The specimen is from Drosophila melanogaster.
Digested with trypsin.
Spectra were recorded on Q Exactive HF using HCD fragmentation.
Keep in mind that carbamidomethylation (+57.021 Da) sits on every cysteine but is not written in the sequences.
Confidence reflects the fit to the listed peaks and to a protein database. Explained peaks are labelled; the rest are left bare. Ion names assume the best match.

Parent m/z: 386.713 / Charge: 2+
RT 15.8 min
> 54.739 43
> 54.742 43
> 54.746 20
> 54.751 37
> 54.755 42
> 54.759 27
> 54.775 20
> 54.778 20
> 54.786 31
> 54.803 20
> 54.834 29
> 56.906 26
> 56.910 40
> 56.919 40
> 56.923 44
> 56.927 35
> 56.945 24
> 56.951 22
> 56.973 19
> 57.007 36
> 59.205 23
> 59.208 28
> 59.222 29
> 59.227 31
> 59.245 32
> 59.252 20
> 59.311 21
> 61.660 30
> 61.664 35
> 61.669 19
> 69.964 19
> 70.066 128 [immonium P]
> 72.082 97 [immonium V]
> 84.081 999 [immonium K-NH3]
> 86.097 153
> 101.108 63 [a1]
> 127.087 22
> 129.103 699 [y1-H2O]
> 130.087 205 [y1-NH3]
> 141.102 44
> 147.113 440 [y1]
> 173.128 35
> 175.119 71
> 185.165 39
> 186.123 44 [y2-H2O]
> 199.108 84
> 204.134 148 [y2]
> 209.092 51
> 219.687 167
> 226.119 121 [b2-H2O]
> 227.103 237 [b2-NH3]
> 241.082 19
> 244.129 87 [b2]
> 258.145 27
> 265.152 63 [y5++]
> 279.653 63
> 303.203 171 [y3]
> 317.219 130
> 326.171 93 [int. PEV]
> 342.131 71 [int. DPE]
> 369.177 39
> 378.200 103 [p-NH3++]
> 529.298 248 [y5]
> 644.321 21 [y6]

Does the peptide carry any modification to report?
No.

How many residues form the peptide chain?
7 residues in total.

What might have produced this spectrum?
{"KDPEVGK": 0.99}

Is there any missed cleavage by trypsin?
1, located after K1.